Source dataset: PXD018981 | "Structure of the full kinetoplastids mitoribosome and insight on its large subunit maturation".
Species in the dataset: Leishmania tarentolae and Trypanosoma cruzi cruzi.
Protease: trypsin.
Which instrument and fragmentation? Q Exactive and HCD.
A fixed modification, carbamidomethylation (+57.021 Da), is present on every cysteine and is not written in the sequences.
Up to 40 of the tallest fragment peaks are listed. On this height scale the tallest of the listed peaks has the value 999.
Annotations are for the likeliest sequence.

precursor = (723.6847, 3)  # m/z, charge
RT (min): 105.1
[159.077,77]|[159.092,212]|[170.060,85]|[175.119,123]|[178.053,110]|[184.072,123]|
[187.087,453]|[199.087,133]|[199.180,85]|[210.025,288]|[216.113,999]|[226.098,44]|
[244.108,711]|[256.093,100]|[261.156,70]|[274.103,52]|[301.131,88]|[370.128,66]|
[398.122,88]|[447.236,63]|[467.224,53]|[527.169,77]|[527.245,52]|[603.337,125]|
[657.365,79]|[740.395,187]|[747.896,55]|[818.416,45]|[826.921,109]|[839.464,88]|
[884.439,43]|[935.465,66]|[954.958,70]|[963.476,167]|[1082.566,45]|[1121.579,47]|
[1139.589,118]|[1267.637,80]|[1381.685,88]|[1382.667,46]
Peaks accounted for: 261.156 (y2+); 447.236 (y3+); 603.337 (y4+); 740.395 (y5+); 839.464 (y6+); 1082.566 (y8+); 1139.589 (y9+); 1267.637 (y10+); 1381.685 (y11+); 747.896 (y12++); 826.921 (y14++); 884.439 (y15++); 963.476 (y17++); 244.108 (b2+); 301.131 (b3+); 954.958 (b17++); 818.416 (y14-NH3++); 226.098 (b2-H2O+); 216.113 (a2+); 159.077 (int GT); 256.093 (int GTD-H2O); 274.103 (int GTD); 159.092 (imm W)
Interpretation: GWGTDSALNQGGWVHRWNK
Confidence: 0.99
Formula: C97H137N31O27; Theoretical neutral mass: 2168.0300 Da; Precursor mass error: +1.0 ppm; Share of listed intensity explained: 65%; Backbone bonds with an ion: 14 of 18; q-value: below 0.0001; Neutral mass: 2168.032 Da; Residues whose order the peaks leave open: G1-W2, S6-A7, G12-W13, N18-K19